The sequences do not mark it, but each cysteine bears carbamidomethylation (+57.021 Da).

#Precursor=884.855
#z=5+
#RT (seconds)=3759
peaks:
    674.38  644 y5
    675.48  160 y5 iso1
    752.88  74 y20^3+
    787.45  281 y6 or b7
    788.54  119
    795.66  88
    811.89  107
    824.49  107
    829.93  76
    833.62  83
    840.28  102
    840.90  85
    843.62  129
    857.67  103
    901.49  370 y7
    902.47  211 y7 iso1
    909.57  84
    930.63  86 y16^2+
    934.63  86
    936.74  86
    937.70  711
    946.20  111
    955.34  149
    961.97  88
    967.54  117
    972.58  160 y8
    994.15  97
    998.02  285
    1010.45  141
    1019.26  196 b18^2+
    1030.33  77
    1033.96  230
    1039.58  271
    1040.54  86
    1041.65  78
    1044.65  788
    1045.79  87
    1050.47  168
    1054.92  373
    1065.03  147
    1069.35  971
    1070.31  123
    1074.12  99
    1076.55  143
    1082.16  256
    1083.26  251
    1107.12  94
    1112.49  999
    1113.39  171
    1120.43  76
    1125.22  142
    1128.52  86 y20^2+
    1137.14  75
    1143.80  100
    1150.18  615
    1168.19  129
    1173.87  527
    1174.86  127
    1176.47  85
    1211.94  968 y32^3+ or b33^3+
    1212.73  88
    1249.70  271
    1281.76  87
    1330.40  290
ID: GFPIKEDFLEQSEQLFGAKPVSLTGKQ[Deamidated]EDDLANINQWVK
Match probability: 40%
Runners-up: GFPIKEDFLEQSEQLFGAKPVSLTGKQEDDLANINQWVK with an M+1 precursor - 10%; GFPIKEDFLEQSEQ[Deamidated]LFGAKPVSLTGKQEDDLANINQWVK - 5%; GFPIKEDFLEQ[Deamidated]SEQLFGAKPVSLTGKQEDDLANINQWVK - 5%

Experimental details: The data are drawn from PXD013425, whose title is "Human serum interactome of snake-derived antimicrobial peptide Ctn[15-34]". The sample under study is from Homo sapiens. The study identifies human serum proteins that bind the snake-derived antimicrobial peptide Ctn[15-34], to understand its serum stability. Serum proteins were captured by affinity purification using a biotinylated Ahx-Ctn[15-34] bait, compared with control pull-downs, in triplicate. Enzymatic digestion was performed using trypsin. Instrument = LTQ Orbitrap Velos; fragmentation = CID. Low-resolution MS/MS; allow 0.5 m/z on fragment masses.